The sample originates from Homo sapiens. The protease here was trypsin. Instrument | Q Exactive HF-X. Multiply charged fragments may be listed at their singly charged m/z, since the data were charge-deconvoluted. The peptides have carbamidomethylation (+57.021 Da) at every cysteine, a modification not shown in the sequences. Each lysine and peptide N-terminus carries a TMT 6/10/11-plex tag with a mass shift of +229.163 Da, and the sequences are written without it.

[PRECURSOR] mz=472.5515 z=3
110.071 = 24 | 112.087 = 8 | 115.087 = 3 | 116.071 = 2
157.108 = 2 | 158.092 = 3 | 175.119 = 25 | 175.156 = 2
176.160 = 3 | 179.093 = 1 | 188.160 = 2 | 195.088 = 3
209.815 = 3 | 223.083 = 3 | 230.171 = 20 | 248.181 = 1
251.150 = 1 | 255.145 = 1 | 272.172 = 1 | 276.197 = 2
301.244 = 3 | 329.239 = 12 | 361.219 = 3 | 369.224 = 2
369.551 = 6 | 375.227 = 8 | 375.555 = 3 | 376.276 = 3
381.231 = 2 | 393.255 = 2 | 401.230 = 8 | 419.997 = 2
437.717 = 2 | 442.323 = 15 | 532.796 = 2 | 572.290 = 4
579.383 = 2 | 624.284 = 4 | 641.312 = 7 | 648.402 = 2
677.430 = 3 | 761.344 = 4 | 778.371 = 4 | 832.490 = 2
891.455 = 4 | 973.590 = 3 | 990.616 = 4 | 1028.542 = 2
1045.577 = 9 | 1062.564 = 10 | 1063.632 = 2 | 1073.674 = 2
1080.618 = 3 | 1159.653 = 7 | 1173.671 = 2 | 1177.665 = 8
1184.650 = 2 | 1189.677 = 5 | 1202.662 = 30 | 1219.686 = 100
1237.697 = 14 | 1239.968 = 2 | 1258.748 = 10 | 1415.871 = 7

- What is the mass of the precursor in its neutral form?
  1414.633 Da, obtained as 3 × (m/z − 1.00728).

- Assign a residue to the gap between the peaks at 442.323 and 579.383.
  The residue mass of histidine (H) is 137.059, which matches the gap of 137.060.

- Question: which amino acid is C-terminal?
  That is arginine (R).

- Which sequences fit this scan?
  VLHS(ph)GS(ph)RDR
ID confidence: almost certain, 99%
Not ruled out: none in contention

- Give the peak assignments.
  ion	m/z
y1	175.12
imm(H)	110.07
whole tag	230.17
b2	442.32
b1	329.24
imm(R-NH3)	112.09
y5-H3PO4	572.29
a1	301.24
y1-NH3	158.09
b3	579.38
b7-H3PO4	1028.54
y1-H2O	157.11
b4-H3PO4	648.40